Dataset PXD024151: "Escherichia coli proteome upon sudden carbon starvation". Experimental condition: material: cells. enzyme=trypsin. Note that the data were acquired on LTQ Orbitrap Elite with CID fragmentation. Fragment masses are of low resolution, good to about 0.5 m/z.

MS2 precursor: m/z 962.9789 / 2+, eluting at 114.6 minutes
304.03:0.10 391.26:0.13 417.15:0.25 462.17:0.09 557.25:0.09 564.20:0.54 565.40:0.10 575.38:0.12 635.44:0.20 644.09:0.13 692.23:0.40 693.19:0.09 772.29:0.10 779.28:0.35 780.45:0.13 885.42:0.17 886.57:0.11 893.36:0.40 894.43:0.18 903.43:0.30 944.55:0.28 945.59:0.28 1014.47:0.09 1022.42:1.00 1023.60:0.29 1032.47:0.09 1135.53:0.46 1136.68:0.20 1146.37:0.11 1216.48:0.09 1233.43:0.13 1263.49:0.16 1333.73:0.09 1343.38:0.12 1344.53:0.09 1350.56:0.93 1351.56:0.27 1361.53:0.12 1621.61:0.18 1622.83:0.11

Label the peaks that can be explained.
y9+ 1022.42; y12+ 1350.56; y4+ 564.20; y10+ 1135.53; y8+ 893.36; y6+ 692.23; y7+ 779.28; b8+ 903.43; y9+ 13C 1023.60; y12+ 13C 1351.56; y3+ 417.15; y5+ 635.44; y10+ 13C 1136.68; y8+ 13C 894.43; b15+ 1621.61; b8-H2O+ 885.42; y11+ 1263.49; b11+ 1233.43; b6-H2O+ 644.09; y7+ 13C 780.45; b13+ 1361.53; b5+ 575.38; b10+ 1146.37; b8-H2O+ 13C 886.57; y4+ 13C 565.40; y2+ 304.03; b7-H2O+ 772.29; b9+ 1032.47; b5-H2O+ 557.25; y6+ 13C 693.19; b4+ 462.17; b9-H2O+ 1014.47; b11-NH3+ 1216.48

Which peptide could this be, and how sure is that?
MTQTLSQLENSGAFIER (very strong, 99%)

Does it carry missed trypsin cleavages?
Zero.

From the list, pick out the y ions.
y2, y3, y4, y5, y6, y7, y8, y9, y10, y11 and y12.

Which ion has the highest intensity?
Ion y9+ is the peak at m/z 1022.42: the last 9 residues (ENSGAFIER), charge 1+.